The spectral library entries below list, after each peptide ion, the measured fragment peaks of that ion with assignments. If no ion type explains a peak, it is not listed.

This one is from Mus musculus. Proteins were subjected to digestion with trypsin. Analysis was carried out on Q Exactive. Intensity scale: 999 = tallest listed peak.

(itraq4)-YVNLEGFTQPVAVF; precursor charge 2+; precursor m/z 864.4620
101.071 : 86 [immonium Q]
102.055 : 53 [immonium E]
120.081 : 663 [immonium F]
136.076 : 262 [immonium Y]
143.118 : 254 [int. VA-CO]
145.108 : 92 [intact tag]
166.086 : 133 [y1]
169.134 : 914 [int. PV-CO]
171.113 : 190 [int. VA]
197.128 : 753 [int. PV]
230.113 : 275 [int. TQ]
268.165 : 774 [int. PVA]
308.173 : 330 [b1]
367.234 : 97 [int. PVAV]
407.242 : 367 [b2]
493.289 : 142 [a3]
521.285 : 975 [b3]
606.374 : 244 [a4]
634.370 : 836 [b4]
735.415 : 74 [a5]
763.412 : 867 [b5]
820.433 : 999 [b6]
939.506 : 206 [a7]
967.500 : 378 [b7]
1050.534 : 379 [b8-H2O]
1068.542 : 97 [b8]
1178.605 : 90 [b9-H2O]
1196.607 : 114 [b9]
P(correct): 0.99

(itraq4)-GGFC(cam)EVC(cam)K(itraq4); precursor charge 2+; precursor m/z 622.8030
120.081 : 54 [immonium F]
133.043 : 108 [immonium C(cam)]
145.109 : 287 [intact tag]
174.135 : 195 [a1]
202.130 : 184 [b1]
231.157 : 79 [a2]
259.152 : 202 [b2]
290.081 : 121 [int. C(cam)E]
291.215 : 687 [y1]
378.226 : 555 [a3]
389.149 : 68 [int. C(cam)EV]
406.221 : 390 [b3]
434.218 : 69 [y2-NH3]
451.246 : 999 [y2]
538.257 : 188 [a4]
550.314 : 438 [y3]
566.251 : 226 [b4]
661.345 : 80 [y4-H2O]
667.299 : 199 [a5]
679.357 : 218 [y4]
695.294 : 747 [b5]
766.368 : 85 [a6]
794.363 : 253 [b6]
839.388 : 317 [y5]
954.395 : 53 [b7]
986.456 : 81 [y6]
1043.477 : 163 [y7]
P(correct): 0.99

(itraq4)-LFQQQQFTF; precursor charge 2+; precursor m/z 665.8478
101.071 : 214 [immonium Q]
120.081 : 932 [immonium F]
145.108 : 184 [intact tag]
166.086 : 350 [y1]
230.198 : 89 [a1]
249.123 : 284 [y2-H2O]
257.125 : 211 [int. QQ]
258.193 : 253 [b1]
267.134 : 414 [y2]
276.134 : 103 [int. FQ]
385.183 : 61 [int. QQQ]
396.192 : 71 [y3-H2O]
405.262 : 417 [b2]
505.326 : 176 [a3]
533.321 : 999 [b3]
633.385 : 122 [a4]
644.353 : 98 [b4-NH3]
661.380 : 770 [b4]
761.445 : 88 [a5]
772.412 : 79 [b5-NH3]
789.439 : 561 [b5]
900.471 : 100 [b6-NH3]
917.498 : 354 [b6]
P(correct): 0.99

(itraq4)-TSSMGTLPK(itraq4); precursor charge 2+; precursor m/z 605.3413
145.108 : 241 [intact tag]
218.161 : 118 [a1]
246.156 : 106 [b1]
291.214 : 281 [y1]
333.188 : 31 [b2]
370.257 : 28 [y2-H2O]
388.267 : 999 [y2]
392.226 : 32 [a3]
402.210 : 96 [b3-H2O]
420.221 : 112 [b3]
501.351 : 71 [y3]
523.265 : 45 [a4]
533.248 : 45 [b4-H2O]
551.261 : 44 [b4]
596.335 : 43 [parent-H2O 2+]
608.283 : 88 [b5]
659.422 : 65 [y5]
681.337 : 30 [a6]
691.321 : 160 [b6-H2O]
709.329 : 88 [b6]
790.464 : 32 [y6]
804.400 : 28 [b7-H2O]
822.416 : 38 [b7]
964.528 : 45 [y8]
P(correct): 0.99